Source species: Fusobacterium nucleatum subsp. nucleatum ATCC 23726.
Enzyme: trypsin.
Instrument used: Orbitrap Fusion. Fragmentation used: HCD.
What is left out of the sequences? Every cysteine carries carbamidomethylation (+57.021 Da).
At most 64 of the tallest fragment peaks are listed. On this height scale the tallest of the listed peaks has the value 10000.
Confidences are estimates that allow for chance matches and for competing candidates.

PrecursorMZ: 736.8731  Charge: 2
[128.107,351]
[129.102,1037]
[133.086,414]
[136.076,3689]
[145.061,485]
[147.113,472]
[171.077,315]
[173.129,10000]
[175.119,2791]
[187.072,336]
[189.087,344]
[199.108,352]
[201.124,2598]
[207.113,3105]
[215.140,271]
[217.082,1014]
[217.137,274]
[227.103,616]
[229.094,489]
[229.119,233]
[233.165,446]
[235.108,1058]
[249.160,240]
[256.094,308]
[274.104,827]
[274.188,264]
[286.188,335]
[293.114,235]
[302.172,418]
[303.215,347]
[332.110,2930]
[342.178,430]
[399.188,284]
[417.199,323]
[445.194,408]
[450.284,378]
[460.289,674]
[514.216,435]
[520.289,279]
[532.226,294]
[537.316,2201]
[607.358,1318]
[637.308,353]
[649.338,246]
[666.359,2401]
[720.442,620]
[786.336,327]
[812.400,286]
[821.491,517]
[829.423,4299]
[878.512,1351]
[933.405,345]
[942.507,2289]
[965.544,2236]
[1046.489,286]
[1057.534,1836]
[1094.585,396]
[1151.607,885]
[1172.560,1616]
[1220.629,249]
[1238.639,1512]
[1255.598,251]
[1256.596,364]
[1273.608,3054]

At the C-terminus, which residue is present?
R, that is, arginine.

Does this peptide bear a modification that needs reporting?
No modifications to list.

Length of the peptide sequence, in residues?
14 residues in total.

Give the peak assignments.
136.08 immonium Y, 175.12 y1, 207.11 a2, 235.11 b2, 256.09 internal SGE-18, 274.10 internal SGE, 274.19 y2, 460.29 y4, 607.36 y5, 720.44 y6, 821.49 y7, 878.51 y8, 965.54 y9, 1094.59 y10, 1151.61 y11, 1220.63 y12-18, 1238.64 y12

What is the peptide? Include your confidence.
AYSGESGTIFSVVR
Certainty: confident, 99%

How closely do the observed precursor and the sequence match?
Error in ppm: +0.6 (calculated m/z 736.8726).

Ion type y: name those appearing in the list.
y1, y2, y4, y5, y6, y7, y8, y9, y10, y11 and y12.

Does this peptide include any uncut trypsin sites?
No.

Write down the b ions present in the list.
b2.